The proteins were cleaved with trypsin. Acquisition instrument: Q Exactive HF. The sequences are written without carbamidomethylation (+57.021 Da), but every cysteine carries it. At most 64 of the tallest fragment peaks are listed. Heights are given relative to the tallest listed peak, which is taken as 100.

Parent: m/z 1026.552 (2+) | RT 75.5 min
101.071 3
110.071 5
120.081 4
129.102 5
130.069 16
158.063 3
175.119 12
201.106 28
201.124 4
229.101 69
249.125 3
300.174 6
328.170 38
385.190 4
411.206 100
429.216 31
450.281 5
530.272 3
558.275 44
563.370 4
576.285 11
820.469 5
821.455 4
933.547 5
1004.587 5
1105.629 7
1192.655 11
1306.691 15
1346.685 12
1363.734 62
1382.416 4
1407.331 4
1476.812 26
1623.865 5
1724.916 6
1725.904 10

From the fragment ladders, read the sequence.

At charge 2+, a precursor m/z of 1026.552 gives a neutral mass of 2051.089 Da.

y series, C-terminal residue first, counted from water plus a proton (19.018):
y1 175.119: +156.101 = R
y3 450.281: +275.162 = a mass that would fit F + K
y4 563.370: +113.089 = L/I
y6 820.469: +257.099 = a mass that would fit A + W, or C(+57.02) + P, or E + Q
y7 933.547: +113.078 = L/I
y8 1004.587: +71.040 = A
y9 1105.629: +101.042 = T
y10 1192.655: +87.026 = S
y11 1306.691: +114.036 = N
y13 1476.812: +170.121 = a mass that would fit A + V, or G + L/I
y14 1623.865: +147.053 = F
y15 1724.916: +101.051 = T
MH+ minus the last y ion: 327.18 = a stretch of undetermined residues

b series from the N-terminal end, starting value H+ (1.007):
b1 158.063: +157.056 = M with the terminal +26.02
b2 229.101: +71.038 = A
b3 328.170: +99.069 = V
b4 429.216: +101.046 = T
b5 576.285: +147.069 = F

Together the steps give (+26)-MAVTF<gap 170.121>NSTAL<gap 257.099>L<gap 275.162>R, with each open stretch written as its mass. I and L are not distinguished.

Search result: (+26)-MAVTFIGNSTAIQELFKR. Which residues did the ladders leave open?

Gap 170.121 -> IG (170.106)
Gap 257.099 -> QE (257.101)
Gap 275.162 -> FK (275.163)
The whole peptide comes to 2051.087 Da, against 2051.089 measured.

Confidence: very likely
Fragment matches: 411.21 -> b4-H2O, 229.10 -> b2, 1363.73 -> y12, 558.28 -> b5-H2O, 328.17 -> b3, 429.22 -> b4, 201.11 -> a2, 1476.81 -> y13, 130.07 -> a1, 1306.69 -> y11, 175.12 -> y1, 1346.69 -> y12-NH3, 1192.66 -> y10, 576.29 -> b5, 1105.63 -> y9, 300.17 -> a3, 1724.92 -> y15, 933.55 -> y7, 820.47 -> y6, 1004.59 -> y8, 450.28 -> y3, 1623.87 -> y14, 120.08 -> Imm-F, 563.37 -> y4, 201.12 -> internal VT, 249.13 -> internal TF, 101.07 -> Imm-Q, 158.06 -> b1